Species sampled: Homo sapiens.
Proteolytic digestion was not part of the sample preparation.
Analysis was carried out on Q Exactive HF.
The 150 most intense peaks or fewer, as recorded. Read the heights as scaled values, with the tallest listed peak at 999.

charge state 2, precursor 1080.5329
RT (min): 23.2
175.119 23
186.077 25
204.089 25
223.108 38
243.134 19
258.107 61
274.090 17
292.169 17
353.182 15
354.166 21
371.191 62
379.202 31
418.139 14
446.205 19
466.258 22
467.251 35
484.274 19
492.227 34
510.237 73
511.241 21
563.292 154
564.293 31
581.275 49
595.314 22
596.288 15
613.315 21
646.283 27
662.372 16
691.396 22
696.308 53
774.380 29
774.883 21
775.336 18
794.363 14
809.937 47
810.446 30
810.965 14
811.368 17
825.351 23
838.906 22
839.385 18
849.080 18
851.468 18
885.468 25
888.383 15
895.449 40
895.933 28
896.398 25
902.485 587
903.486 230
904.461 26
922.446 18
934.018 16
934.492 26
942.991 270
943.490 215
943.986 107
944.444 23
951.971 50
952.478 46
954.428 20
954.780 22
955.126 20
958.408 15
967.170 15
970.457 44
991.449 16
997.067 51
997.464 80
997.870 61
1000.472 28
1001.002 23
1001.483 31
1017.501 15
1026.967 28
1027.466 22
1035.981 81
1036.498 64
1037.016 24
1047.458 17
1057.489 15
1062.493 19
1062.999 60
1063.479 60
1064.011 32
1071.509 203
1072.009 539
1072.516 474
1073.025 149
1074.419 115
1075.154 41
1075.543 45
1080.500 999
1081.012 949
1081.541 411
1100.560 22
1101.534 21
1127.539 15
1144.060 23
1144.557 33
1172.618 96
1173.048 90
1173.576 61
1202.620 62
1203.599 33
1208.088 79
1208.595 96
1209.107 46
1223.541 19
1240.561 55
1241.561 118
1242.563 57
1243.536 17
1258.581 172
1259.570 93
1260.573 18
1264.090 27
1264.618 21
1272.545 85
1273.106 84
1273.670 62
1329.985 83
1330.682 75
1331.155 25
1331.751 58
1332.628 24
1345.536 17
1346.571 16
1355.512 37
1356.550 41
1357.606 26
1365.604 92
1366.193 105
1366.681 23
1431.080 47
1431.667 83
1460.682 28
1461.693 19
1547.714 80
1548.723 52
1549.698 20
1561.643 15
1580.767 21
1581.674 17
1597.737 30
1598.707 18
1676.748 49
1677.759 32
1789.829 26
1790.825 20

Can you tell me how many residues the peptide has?
Its length is 19 residues.

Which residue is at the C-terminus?
Arginine [R].

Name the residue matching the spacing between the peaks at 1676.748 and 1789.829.
Gap of 113.081 observed, consistent with residue mass 113.084 for leucine or isoleucine (L/I).

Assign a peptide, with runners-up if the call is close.
QEILESEEKGDPNKPSGFR - 99%

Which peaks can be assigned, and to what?
y1: 175.12
EI internal: 243.13
b2: 258.11
b3-H2O: 353.18
b3-NH3: 354.17
b3: 371.19
y3: 379.20
y4: 466.26
b4-NH3: 467.25
b4: 484.27
y5: 563.29
y5 isotope: 564.29
b5-H2O: 595.31
b5-NH3: 596.29
b5: 613.32
y6: 691.40
y14^2: 774.38
y14^2 isotope: 774.88
b7-H2O: 811.37
y15^2: 838.91
b15-NH3^2: 839.39
y8-NH3: 885.47
y16^2: 895.45
y8: 902.49
y8 isotope: 903.49
y17-H2O^2: 942.99
y17-H2O^2 isotope: 943.49
y17-H2O^2 2nd isotope: 943.99
y17^2: 951.97
y17^2 isotope: 952.48
b8: 958.41
y9-NH3: 1000.47
y9-NH3 isotope: 1001.48
y9: 1017.50
y10-NH3: 1057.49
p-H2O^2: 1071.51
p-NH3^2: 1072.01
p-NH3^2 isotope: 1072.52
p-NH3^2 2nd isotope: 1073.03
y11: 1202.62
b11-H2O: 1240.56
b11-NH3: 1241.56
b11-NH3 isotope: 1242.56
b11: 1258.58
b11 isotope: 1259.57
b11 2nd isotope: 1260.57
y13: 1460.68
y13 isotope: 1461.69
y14: 1547.71
y14 isotope: 1548.72
b14-NH3: 1580.77
b14: 1597.74
y15: 1676.75
y15 isotope: 1677.76
y16: 1789.83
y16 isotope: 1790.83

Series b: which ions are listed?
b2, b3, b4, b5, b8, b11 and b14.

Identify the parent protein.
PDZ and LIM domain protein 1 (PDLIM1, O00151), residues 220 to 238.